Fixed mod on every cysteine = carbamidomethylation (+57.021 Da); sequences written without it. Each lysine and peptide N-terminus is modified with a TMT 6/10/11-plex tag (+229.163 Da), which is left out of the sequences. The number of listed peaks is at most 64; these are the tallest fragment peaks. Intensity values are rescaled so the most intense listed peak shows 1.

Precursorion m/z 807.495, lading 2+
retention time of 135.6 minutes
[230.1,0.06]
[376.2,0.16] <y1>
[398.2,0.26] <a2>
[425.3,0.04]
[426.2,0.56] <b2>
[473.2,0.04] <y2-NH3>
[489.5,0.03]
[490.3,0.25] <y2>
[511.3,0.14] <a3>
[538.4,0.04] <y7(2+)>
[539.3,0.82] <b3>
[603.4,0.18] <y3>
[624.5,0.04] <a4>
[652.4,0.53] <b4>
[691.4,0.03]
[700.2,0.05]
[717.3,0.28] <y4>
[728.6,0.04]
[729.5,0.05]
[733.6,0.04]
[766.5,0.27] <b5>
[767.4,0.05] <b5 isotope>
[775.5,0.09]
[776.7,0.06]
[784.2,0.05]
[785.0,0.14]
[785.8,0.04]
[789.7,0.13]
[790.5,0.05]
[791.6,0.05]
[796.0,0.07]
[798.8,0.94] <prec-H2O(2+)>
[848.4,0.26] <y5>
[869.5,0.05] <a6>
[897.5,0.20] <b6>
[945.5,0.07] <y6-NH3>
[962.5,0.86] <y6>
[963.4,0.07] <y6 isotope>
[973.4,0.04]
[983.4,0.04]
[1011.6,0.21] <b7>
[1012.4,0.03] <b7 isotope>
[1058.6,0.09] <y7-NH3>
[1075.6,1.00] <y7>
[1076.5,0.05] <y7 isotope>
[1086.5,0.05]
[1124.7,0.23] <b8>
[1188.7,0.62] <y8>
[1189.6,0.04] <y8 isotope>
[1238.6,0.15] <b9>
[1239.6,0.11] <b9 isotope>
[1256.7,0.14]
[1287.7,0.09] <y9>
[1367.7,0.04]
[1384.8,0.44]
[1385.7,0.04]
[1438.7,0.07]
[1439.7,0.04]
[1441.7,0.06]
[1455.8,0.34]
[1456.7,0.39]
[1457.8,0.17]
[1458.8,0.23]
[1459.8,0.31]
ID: PVIINMNLNK
Assignment confidence: very strong
Other contenders: -
Modified residues: only the fixed ones
Molecular formula: C67[13C]8H130N16[15N]2O18S
Bonds covered: 9 of 9
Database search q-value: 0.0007
Protein match: RNA ligase 1 (RLIG1, Q8N999)
Residues whose order the peaks leave open: none

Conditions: Species sampled: Homo sapiens. Sample details: run type: fraction series; strain: Jurkat; material: cells; health: T-cell acute lymphoblastic leukemia cell line; time: 4 hours; tmt channels: vehicle (DMSO) x3, ALV1 1 µM, ALV2 1 µM; fraction: 6. Cleaved with trypsin. Spectra from Orbitrap Fusion Lumos, fragmentation method CID. Fragment masses are of low resolution, good to about 0.5 m/z.